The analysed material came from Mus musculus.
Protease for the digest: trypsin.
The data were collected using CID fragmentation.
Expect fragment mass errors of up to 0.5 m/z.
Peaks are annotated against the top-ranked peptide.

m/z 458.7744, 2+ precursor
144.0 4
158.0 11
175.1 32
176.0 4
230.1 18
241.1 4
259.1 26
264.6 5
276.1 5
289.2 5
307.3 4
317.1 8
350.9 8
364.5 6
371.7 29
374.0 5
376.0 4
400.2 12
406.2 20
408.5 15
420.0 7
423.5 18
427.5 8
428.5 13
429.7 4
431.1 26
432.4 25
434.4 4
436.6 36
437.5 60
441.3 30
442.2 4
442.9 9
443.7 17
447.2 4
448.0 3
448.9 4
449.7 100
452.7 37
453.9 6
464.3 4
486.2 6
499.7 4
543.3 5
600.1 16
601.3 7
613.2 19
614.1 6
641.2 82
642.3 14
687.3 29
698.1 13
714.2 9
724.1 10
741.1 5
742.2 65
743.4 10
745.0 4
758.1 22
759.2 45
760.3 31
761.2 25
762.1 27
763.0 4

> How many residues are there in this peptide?
Length: 7 residues.

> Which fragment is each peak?
y1 +R: 175.1
y2 +T: 276.1
y4 +PI: 486.2
y5 +G: 543.3
y6 +G: 600.1
b1 +[TMT6plex]-S: 317.1
b2 +G: 374.0
b3 +G: 431.1
b5 +PI: 641.2
b6 +T: 742.2
y1-17: 158.0
a1: 289.2
a5: 613.2
parent-18^2: 449.7
y6 iso1: 601.3
b5 iso1: 642.3
b6 iso1: 743.4

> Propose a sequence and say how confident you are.
[TMT6plex]-SGGPITR
Match probability: 0.85

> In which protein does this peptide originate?
PR domain zinc finger protein 2 (Prdm2, A2A7B5), residues 1636 to 1642.

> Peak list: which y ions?
y1, y2, y4, y5 and y6.

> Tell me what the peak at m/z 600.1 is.
m/z 600.1 is assigned as y6, that is, the last 6 residues (GGPITR), charge 1+.

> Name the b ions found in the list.
b1, b2, b3, b5 and b6.